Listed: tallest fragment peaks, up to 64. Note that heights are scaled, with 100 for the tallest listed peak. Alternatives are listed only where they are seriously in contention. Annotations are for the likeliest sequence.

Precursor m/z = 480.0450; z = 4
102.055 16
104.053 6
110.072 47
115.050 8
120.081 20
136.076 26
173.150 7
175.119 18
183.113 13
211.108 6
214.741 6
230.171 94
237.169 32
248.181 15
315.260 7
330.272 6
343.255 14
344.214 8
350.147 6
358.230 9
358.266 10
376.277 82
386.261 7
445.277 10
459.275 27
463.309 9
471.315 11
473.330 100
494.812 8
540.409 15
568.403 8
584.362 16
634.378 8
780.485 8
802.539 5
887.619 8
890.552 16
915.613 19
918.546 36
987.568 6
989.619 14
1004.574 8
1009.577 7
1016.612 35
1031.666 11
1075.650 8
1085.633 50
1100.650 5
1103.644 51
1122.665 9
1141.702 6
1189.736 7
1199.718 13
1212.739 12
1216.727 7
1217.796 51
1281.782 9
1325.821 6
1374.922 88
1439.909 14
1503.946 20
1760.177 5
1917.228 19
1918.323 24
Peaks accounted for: 376.28 y1 +K(+229.16), 473.33 y2 +P, 237.17 y2++, 568.40 b3 +K(+229.16)PL, 780.49 b5 +PD, 459.28 b6++ +H, 1016.61 b7 +V, 1103.64 b8 +S, 1216.73 b9 +I, 358.27 y1-H2O, 584.36 y3-H2O, 1085.63 b8-H2O, 330.27 a1, 540.41 a3, 1075.65 a8, 350.15 internal PDH, 102.06 imm. E, 110.07 imm. H, 230.17 tag ion
Peptide matches:
- K(+229.16)PLPDHVSIVEPK(+229.16) - 0.95
Elemental formula: C83[13C]8H151N19[15N]2O23
Theoretical neutral mass: 1916.1501 Da
Error: +0.4 ppm
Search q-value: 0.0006
From protein: Small ribosomal subunit protein uS3 (RPS3, P23396)
Precursor neutral mass: 1916.151 Da

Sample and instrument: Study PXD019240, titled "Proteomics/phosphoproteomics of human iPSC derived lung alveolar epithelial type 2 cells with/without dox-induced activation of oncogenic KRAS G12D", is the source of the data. The material is from Homo sapiens. Sample details: strain: iPSC line with NKX2-1 GFP and SFTPC tdTomato reporters; material: iPSC-derived alveolar epithelial type 2 cells; genotype: doxycycline-inducible KRAS G12D in AAVS1; extract: whole proteome; tmt mix: doxycycline vs vehicle. Proteolytic enzyme: trypsin. Instrument | Q Exactive HF-X. Fragments with a clear isotope pattern were recalculated as singly charged ions.